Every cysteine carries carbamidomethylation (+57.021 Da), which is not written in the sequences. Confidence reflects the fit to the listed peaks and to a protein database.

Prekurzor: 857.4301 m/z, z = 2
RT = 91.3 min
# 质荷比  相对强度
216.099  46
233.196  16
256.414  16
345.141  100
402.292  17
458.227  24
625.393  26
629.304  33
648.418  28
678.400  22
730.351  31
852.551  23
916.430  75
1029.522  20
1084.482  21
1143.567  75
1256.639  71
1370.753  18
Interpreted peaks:
216.099 b2
345.141 b3
458.227 b4
629.304 y4
730.351 y5
916.430 y6
1029.522 y7
1143.567 y8
1256.639 y9
Peptide candidates: {"TNELLNLWTHMWR": "99%"}
Elemental formula: C78H116N22O20S
Calculated mass: 1712.8457 Da
Error: -0.0 ppm
Precursor neutral mass: 1712.846 Da
Order not fixed by the main ion series: T1-N2, H10-R13

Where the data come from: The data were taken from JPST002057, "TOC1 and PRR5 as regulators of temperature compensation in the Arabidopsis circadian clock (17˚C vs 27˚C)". The sample was obtained from Arabidopsis thaliana. Proteins were subjected to digestion with trypsin. Acquired on Orbitrap Exploris 480 with HCD.